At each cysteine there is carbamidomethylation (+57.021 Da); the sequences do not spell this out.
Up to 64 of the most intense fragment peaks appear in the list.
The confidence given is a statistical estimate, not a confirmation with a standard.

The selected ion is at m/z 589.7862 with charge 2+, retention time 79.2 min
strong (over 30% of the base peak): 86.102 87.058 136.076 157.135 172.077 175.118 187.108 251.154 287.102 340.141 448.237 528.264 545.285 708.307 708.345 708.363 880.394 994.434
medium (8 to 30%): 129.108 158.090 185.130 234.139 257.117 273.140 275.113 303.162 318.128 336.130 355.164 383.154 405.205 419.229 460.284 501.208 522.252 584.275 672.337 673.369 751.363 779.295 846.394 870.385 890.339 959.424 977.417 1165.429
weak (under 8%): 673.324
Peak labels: [(175.118, "y1 +R"), (448.237, "y3 +IC"), (545.285, "y4 +P"), (708.345, "y5 +Y"), (880.394, "y7 +GD"), (994.434, "y8 +N"), (185.130, "b2 +AL"), (158.090, "y1-NH3"), (318.128, "y2-NH3"), (528.264, "y4-NH3"), (977.417, "y8-NH3"), (157.135, "a2"), (136.076, "immonium Y")]
Call: ALNGDYPICR
Chance of being right: 99%
Theoretical neutral mass: 1177.5550 Da
Precursor error: +2.4 ppm
Intensity explained: 39%
Bond coverage: 6 of 9
Precursor neutral mass: 1177.558 Da
Residues whose order the peaks leave open: A1-L2, G4-D5, I8-C9

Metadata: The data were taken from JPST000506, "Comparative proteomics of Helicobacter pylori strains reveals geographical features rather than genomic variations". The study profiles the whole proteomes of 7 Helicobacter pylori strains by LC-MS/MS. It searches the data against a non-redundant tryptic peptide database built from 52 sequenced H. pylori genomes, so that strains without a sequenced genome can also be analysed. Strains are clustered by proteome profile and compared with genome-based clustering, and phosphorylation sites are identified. Experimental condition: organism: Helicobacter pylori. Enzyme used for proteolysis: trypsin.